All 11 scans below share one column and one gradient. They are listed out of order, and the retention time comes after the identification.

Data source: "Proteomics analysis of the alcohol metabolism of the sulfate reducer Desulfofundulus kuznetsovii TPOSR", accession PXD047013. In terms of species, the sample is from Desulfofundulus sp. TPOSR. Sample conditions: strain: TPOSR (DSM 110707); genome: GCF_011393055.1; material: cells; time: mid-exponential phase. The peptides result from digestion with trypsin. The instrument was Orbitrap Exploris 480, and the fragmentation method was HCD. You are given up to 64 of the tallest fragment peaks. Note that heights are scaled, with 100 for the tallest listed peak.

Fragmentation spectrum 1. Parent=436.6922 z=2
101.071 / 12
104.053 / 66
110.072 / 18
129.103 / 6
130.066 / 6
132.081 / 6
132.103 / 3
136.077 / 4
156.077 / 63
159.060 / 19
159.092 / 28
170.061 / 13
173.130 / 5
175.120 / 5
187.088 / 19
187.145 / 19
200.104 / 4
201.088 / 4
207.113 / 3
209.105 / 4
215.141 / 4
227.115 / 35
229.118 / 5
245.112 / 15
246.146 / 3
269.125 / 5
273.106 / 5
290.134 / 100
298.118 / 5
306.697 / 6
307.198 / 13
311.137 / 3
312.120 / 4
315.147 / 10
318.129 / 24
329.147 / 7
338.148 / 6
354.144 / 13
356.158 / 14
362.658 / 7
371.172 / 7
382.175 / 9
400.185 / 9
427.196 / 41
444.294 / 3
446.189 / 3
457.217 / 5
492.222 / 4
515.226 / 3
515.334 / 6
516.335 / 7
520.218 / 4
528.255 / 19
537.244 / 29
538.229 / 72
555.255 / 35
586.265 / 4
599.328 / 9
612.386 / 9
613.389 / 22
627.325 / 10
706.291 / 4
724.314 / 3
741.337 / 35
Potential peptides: {"MWQAEAH": 0.99}
Ions assigned: 290.134 [a2]; 538.229 [y5-NH3]; 104.053 [imm. M]; 156.077 [y1]; 427.196 [y4]; 227.115 [y2]; 555.255 [y5]; 741.337 [y6]; 537.244 [y5-H2O]; 159.092 [imm. W]; 318.129 [b2]; 110.072 [imm. H]; 356.158 [y3]; 101.071 [imm. Q]; 315.147 [internal-WQ]; 400.185 [internal-QAEA]; 362.658 [y6-NH3²⁺]; 371.172 [y6²⁺]; 329.147 [internal-QAE]; 338.148 [y3-H2O]; 269.125 [y5-H2O²⁺]; 200.104 [internal-QA]; 209.105 [y2-H2O]; 201.088 [internal-AE]; 724.314 [y6-NH3]; 311.137 [internal-QAE-H2O]; 515.226 [internal-WQAE]; 446.189 [b3]
Elution time: 13.8 minutes

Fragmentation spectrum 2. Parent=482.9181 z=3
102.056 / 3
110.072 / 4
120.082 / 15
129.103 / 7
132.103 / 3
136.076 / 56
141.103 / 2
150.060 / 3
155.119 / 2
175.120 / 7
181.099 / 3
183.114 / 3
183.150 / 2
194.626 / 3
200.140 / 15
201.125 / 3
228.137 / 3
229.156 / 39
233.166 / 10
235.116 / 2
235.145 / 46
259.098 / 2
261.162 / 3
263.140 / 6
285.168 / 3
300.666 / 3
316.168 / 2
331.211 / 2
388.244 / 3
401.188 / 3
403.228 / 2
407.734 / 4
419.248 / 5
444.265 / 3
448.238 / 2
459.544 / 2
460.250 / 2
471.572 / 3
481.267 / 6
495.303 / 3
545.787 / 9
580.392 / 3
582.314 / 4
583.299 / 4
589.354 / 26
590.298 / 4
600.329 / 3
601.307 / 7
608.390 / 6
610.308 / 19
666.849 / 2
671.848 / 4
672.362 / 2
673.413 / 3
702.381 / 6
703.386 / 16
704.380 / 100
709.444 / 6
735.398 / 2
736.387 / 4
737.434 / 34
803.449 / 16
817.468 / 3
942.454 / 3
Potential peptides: {"NIEEFTLPDGRR": 0.99}
Ions assigned: 610.308 [y10²⁺]; 200.140 [a2]; 120.082 [imm. F]; 545.787 [y9²⁺]; 601.307 [y10-H2O²⁺]; 175.120 [y1]; 481.267 [y8²⁺]; 407.734 [y7²⁺]; 583.299 [y5-NH3]; 582.314 [y5-H2O]; 194.626 [y3²⁺]; 102.056 [imm. E]; 388.244 [y3]; 228.137 [b2]; 600.329 [y5]; 300.666 [y5²⁺]; 666.849 [y11²⁺]
Elution time: 25.0 minutes

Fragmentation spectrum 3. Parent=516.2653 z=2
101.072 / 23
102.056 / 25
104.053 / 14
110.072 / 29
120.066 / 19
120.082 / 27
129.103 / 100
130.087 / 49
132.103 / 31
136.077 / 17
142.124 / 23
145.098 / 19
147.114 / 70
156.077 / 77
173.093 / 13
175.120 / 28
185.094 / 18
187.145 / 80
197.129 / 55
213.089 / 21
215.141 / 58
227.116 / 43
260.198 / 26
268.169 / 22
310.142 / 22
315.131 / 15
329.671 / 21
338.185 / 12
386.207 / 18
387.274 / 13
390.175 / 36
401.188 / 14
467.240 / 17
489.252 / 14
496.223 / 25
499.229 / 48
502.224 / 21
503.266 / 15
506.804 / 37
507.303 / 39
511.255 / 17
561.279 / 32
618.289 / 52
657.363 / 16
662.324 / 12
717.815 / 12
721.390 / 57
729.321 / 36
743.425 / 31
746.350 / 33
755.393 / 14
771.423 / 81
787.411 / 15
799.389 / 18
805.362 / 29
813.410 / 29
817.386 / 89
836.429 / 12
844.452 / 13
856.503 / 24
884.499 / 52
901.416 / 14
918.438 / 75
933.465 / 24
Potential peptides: {"ITAQDLYAH": 0.99}
Ions assigned: 817.386 [y7]; 187.145 [a2]; 156.077 [y1]; 918.438 [y8]; 215.141 [b2]; 197.129 [b2-H2O]; 618.289 [y5]; 227.116 [y2]; 729.321 [y6-NH3]; 390.175 [y3]; 746.350 [y6]; 110.072 [imm. H]; 101.072 [imm. Q]; 268.169 [b3-H2O]; 136.077 [imm. Y]; 511.255 [b5-H2O]; 503.266 [y4]; 315.131 [internal-AQD]; 787.411 [b7-H2O]; 901.416 [y8-NH3]
Elution time: 21.3 minutes

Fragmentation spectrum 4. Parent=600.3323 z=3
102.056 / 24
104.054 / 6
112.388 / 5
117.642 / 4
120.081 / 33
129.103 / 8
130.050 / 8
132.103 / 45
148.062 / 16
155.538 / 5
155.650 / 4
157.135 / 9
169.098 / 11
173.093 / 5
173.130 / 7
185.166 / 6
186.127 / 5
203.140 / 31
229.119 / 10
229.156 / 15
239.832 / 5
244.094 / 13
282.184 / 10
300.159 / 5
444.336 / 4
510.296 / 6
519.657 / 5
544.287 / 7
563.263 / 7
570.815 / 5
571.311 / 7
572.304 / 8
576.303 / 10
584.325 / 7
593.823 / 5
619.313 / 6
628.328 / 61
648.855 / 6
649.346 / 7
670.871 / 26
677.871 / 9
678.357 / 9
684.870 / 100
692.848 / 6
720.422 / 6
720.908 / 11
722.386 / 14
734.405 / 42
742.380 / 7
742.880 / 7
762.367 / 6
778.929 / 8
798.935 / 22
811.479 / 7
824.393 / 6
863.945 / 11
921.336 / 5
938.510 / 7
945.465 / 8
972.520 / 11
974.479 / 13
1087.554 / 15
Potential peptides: {"GYRGEKPADLPALVEAI": 0.99}
Ions assigned: 684.870 [b13²⁺]; 628.328 [b12²⁺]; 132.103 [y1]; 734.405 [b14²⁺]; 203.140 [y2]; 102.056 [imm. E]; 798.935 [b15²⁺]; 1087.554 [b10]; 974.479 [b9]; 169.098 [internal-PA]; 282.184 [internal-LPA]; 229.119 [internal-DL]; 563.263 [b5]; 544.287 [b10²⁺]; 510.296 [internal-PALVE]; 619.313 [b12-H2O²⁺]; 300.159 [internal-ADL]
Elution time: 34.8 minutes

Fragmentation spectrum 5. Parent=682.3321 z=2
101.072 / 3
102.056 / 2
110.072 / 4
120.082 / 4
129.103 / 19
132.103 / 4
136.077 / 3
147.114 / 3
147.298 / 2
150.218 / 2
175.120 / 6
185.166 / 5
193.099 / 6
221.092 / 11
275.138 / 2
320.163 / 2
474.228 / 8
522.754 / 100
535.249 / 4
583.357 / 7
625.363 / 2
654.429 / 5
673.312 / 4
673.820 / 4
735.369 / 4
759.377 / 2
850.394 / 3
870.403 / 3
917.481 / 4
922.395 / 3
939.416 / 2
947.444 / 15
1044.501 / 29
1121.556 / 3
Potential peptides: {"GYVPPDSISGTDR": 0.99}
Ions assigned: 522.754 [y10²⁺]; 1044.501 [y10]; 947.444 [y9]; 221.092 [b2]; 474.228 [y9²⁺]; 193.099 [a2]; 175.120 [y1]; 735.369 [y7]; 535.249 [y5]; 673.820 [parent-NH3²⁺]; 136.077 [imm. Y]; 850.394 [y8]; 320.163 [b3]
Elution time: 18.5 minutes

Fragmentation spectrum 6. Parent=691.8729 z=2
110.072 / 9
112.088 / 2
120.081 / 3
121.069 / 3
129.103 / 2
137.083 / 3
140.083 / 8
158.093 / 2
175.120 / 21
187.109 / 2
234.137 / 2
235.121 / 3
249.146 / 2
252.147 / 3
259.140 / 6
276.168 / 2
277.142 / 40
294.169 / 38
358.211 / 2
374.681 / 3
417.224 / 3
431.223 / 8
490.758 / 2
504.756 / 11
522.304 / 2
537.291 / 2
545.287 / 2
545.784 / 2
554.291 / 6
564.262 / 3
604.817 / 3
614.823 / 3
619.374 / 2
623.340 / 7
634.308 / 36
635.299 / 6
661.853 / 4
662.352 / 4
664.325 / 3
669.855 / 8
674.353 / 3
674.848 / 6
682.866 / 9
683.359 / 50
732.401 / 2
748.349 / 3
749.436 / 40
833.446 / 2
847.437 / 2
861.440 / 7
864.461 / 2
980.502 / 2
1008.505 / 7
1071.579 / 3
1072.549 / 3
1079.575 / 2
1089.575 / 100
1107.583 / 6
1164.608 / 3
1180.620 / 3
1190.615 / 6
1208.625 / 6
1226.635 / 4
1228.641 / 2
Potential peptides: {"HRPQDNIFVTR": 0.99}
Ions assigned: 1089.575 [y9]; 683.359 [parent-NH3²⁺]; 749.436 [y6]; 277.142 [b2-NH3]; 294.169 [b2]; 634.308 [b5]; 175.120 [y1]; 504.756 [b8²⁺]; 682.866 [parent-H2O²⁺]; 110.072 [imm. H]; 431.223 [b7²⁺]; 623.340 [y10²⁺]; 1008.505 [b8]; 861.440 [b7]; 1208.625 [b10]; 259.140 [y2-NH3]; 1190.615 [b10-H2O]; 554.291 [b9²⁺]; 1107.583 [b9]; 1072.549 [y9-NH3]; 120.081 [imm. F]; 748.349 [b6]; 374.681 [b6²⁺]; 1180.620 [a10]; 614.823 [y10-NH3²⁺]; 604.817 [b10²⁺]; 1079.575 [a9]; 1228.641 [y10-NH3]; 276.168 [y2]; 358.211 [y3-NH3]; 522.304 [y4]; 732.401 [y6-NH3]; 112.088 [imm. R-NH3]; 833.446 [a7]; 864.461 [y7]; 545.784 [b9-NH3²⁺]; 545.287 [y9²⁺]; 158.093 [y1-NH3]; 847.437 [y7-NH3]
Elution time: 13.8 minutes

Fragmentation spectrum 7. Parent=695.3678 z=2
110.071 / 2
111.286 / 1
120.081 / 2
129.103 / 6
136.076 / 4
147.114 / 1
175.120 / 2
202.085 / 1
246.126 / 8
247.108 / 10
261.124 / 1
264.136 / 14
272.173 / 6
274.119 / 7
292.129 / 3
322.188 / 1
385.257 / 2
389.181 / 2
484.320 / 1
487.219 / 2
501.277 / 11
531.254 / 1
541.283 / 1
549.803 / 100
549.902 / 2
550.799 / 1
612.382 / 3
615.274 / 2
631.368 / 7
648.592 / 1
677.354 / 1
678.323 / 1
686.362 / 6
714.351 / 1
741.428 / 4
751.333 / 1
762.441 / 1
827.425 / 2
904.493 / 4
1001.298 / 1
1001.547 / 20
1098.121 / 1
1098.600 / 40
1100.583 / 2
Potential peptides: {"QYPPYEQVIPR": 0.99}
Ions assigned: 549.803 [y9²⁺]; 1098.600 [y9]; 1001.547 [y8]; 264.136 [a2]; 501.277 [y8²⁺]; 274.119 [b2-H2O]; 272.173 [y2]; 686.362 [parent-H2O²⁺]; 136.076 [imm. Y]; 904.493 [y7]; 741.428 [y6]; 292.129 [b2]; 612.382 [y5]; 389.181 [b3]; 175.120 [y1]; 487.219 [internal-PPYE]; 385.257 [y3]; 714.351 [internal-PPYEQV]; 261.124 [internal-YP]
Elution time: 27.3 minutes

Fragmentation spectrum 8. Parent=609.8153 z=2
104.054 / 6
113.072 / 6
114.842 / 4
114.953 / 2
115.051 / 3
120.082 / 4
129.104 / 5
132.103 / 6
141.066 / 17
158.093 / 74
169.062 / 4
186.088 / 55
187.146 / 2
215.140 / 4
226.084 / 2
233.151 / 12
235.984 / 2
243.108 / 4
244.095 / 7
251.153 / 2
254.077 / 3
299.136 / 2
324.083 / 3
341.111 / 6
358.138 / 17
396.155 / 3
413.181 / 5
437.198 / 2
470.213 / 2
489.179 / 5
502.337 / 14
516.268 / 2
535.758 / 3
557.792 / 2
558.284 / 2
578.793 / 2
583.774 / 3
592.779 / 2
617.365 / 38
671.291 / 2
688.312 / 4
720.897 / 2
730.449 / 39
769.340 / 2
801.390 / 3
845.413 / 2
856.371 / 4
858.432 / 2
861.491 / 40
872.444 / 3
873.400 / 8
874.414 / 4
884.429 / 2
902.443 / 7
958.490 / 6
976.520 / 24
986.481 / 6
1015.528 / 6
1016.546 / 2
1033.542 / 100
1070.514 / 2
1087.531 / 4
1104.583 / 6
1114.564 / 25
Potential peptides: {"NAGDMIDRLTL": 0.99}
Ions assigned: 1033.542 [y9]; 158.093 [a2]; 186.088 [b2]; 861.491 [y7]; 730.449 [y6]; 617.365 [y5]; 976.520 [y8]; 358.138 [b4]; 502.337 [y4]; 233.151 [y2]; 873.400 [b8]; 244.095 [internal-AGD]; 986.481 [b9]; 958.490 [a9]; 132.103 [y1]; 1104.583 [y10]; 341.111 [b4-NH3]; 1015.528 [y9-H2O]; 104.054 [imm. M]; 489.179 [b5]; 215.140 [y2-H2O]; 856.371 [b8-NH3]; 1087.531 [b10]; 243.108 [b3]; 169.062 [b2-NH3]; 535.758 [b10-NH3²⁺]; 437.198 [b8²⁺]; 226.084 [b3-NH3]
Elution time: 34.6 minutes

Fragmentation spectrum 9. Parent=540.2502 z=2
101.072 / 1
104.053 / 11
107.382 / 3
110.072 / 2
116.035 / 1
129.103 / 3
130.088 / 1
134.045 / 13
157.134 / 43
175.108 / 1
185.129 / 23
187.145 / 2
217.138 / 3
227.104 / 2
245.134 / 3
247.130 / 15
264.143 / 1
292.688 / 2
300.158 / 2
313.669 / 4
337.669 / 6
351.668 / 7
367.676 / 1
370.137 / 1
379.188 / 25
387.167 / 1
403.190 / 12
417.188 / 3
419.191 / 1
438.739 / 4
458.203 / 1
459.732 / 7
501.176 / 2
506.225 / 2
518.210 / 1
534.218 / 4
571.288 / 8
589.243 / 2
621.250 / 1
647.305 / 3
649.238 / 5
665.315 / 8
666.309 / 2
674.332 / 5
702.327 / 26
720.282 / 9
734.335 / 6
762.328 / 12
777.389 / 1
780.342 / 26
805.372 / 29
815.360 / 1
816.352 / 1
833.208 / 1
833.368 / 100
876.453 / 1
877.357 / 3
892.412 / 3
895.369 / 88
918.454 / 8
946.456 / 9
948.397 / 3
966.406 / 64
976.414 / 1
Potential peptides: {"LADDRMMID": 0.99}
Ions assigned: 833.368 [b7]; 895.369 [y7]; 966.406 [y8]; 157.134 [a2]; 805.372 [a7]; 702.327 [b6]; 780.342 [y6]; 185.129 [b2]; 247.130 [y2]; 134.045 [y1]; 762.328 [y6-H2O]; 104.053 [imm. M]; 946.456 [b8]; 571.288 [b5]; 665.315 [y5]; 918.454 [a8]; 351.668 [b6²⁺]; 674.332 [a6]; 534.218 [internal-DRMM]; 877.357 [y7-H2O]; 948.397 [y8-H2O]; 217.138 [internal-MI-CO]; 647.305 [y5-H2O]; 245.134 [internal-MI]; 417.188 [b7²⁺]; 300.158 [b3]; 458.203 [internal-ADDR]; 815.360 [b7-H2O]; 116.035 [y1-H2O]; 387.167 [internal-DDR]; 419.191 [internal-RMM]
Elution time: 22.7 minutes

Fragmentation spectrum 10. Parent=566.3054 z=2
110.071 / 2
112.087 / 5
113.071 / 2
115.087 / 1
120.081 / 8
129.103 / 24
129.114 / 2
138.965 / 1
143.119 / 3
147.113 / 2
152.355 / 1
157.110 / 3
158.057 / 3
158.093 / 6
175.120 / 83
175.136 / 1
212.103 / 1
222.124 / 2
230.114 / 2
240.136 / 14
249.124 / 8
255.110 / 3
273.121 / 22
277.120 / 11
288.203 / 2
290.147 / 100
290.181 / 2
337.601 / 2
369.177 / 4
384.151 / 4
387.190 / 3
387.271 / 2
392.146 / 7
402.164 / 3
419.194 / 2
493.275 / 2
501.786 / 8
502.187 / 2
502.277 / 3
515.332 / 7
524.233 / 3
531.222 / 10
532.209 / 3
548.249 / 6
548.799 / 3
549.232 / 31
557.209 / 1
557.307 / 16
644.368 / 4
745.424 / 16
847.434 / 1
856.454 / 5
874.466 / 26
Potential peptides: {"EKETEQVLR": 0.99}
Ions assigned: 175.120 [y1]; 874.466 [y7]; 745.424 [y6]; 557.307 [parent-H2O²⁺]; 240.136 [b2-H2O]; 501.786 [y8²⁺]; 515.332 [y4]; 158.093 [y1-NH3]; 856.454 [y7-H2O]; 112.087 [imm. R-NH3]; 644.368 [y5]; 369.177 [b3-H2O]; 387.190 [b3]; 157.110 [y1-H2O]; 387.271 [y3]; 493.275 [y8-NH3²⁺]; 129.114 [imm. R]; 288.203 [y2]
Elution time: 9.2 minutes

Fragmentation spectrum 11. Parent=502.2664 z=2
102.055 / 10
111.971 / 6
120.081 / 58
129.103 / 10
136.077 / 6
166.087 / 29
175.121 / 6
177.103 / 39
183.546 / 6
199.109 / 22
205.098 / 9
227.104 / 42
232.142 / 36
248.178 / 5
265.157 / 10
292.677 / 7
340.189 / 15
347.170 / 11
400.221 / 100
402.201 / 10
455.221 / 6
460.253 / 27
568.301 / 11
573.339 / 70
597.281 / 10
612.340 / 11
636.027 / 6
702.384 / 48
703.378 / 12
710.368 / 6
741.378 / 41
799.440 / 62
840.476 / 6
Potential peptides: {"GFPEILDGR": 0.99}
Ions assigned: 400.221 [y7²⁺]; 573.339 [y5]; 799.440 [y7]; 120.081 [imm. F]; 702.384 [y6]; 227.104 [internal-PE]; 177.103 [a2]; 232.142 [y2]; 460.253 [y4]; 199.109 [internal-PE-CO]; 340.189 [internal-PEI]; 568.301 [internal-PEILD]; 347.170 [y3]; 102.055 [imm. E]; 205.098 [b2]; 175.121 [y1]
Elution time: 30.5 minutes